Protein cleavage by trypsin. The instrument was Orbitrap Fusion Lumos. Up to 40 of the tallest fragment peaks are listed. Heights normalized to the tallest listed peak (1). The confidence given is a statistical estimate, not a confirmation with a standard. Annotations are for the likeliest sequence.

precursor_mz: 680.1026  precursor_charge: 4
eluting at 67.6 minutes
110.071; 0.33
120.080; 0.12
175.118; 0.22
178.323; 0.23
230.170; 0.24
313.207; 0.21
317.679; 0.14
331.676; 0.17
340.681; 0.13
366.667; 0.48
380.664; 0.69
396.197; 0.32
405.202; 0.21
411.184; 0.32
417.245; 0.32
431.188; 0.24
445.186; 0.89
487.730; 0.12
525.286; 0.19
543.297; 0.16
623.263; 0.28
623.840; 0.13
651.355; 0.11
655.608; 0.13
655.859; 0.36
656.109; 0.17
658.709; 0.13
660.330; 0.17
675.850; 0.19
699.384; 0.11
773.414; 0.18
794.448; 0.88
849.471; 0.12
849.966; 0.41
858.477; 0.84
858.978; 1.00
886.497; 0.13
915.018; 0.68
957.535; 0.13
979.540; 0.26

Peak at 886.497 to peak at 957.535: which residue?
The spacing of 71.038 matches alanine (A), whose residue mass is 71.037.

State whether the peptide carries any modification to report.
Yes (a TMT 6/10/11-plex tag on the N-terminus, phosphorylation on T1 and a TMT 6/10/11-plex tag on K10).

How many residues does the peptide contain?
Length: 19 residues.

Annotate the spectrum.
175.118,y1
417.245,y3
660.330,y5
773.414,y6
886.497,y7
957.535,y8
794.448,y12^2
858.477,y13^2
915.018,y14^2
979.540,y15^2
411.184,b1
623.263,b3
380.664,b4^2
445.186,b5^2
849.471,y13-18^2
849.966,y13-17^2
525.286,b3-98
331.676,b4-98^2
396.197,b5-98^2
655.608,parent-98^4
675.850,parent-17^4
110.071,imm. H
230.170,tag ion
655.859,parent-98^4+i
656.109,parent-98^4+2i
858.978,y13^2+i

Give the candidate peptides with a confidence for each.
(+229.16)-T(+79.97)PDHEIQGSK(+229.16)EALIQDLER
Estimated confidence: 99%